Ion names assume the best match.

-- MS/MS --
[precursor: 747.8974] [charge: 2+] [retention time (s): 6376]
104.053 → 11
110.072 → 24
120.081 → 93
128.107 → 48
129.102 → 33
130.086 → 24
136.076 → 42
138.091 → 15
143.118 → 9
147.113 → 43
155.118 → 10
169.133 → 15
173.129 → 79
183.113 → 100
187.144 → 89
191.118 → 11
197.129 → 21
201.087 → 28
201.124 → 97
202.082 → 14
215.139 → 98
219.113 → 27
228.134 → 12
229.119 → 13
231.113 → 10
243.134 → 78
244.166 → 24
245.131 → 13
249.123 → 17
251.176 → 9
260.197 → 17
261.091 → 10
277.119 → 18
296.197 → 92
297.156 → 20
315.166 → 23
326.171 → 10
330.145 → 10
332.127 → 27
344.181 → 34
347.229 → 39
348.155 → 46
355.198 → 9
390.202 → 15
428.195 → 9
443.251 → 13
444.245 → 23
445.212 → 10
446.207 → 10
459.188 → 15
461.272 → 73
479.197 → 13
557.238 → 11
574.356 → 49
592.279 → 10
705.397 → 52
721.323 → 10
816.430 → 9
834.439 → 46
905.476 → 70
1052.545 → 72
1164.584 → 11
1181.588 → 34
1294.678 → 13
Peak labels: 147.113 is y1; 260.197 is y2; 347.229 is y3; 461.272 is y4; 574.356 is y5; 705.397 is y6; 834.439 is y7; 905.476 is y8; 1052.545 is y9; 1181.588 is y10; 1294.678 is y11; 201.124 is b2; 443.251 is b4; 129.102 is y1-H2O; 130.086 is y1-NH3; 444.245 is y4-NH3; 816.430 is y7-H2O; 183.113 is b2-H2O; 296.197 is b3-H2O; 173.129 is a2; 187.144 is internal TL-CO; 191.118 is internal FA-CO; 197.129 is internal TL-H2O; 201.087 is internal AE; 202.082 is internal NS; 215.139 is internal TL; 219.113 is internal FA; 228.134 is internal LN; 243.134 is internal LE; 245.131 is internal ML; 249.123 is internal EF-CO; 261.091 is internal EM; 277.119 is internal EF; 297.156 is internal LNS-H2O; 315.166 is internal LNS; 326.171 is internal TLE-H2O; 330.145 is internal EFA-H2O; 332.127 is internal AEM; 344.181 is internal TLE; 348.155 is internal EFA; 390.202 is internal LEF; 445.212 is internal AEML; 446.207 is internal MLNS; 479.197 is internal FAEM; 104.053 is imm. M; 120.081 is imm. F
What it could be:
1. VTLEFAEMLNSIK (99%)
Theoretical neutral mass: 1493.7800 Da; Mass error: +0.2 ppm; Bond coverage: 11 of 12; Measured neutral mass: 1493.780 Da

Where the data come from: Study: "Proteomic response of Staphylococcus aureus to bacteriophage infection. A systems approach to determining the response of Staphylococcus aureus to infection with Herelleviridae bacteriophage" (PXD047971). Derived from Staphylococcus aureus. Sample conditions: strain: SA191REV (sequence type 239); material: cells; medium: LB. The enzyme used for digestion was trypsin. Tandem mass spectra were obtained on Q Exactive HF.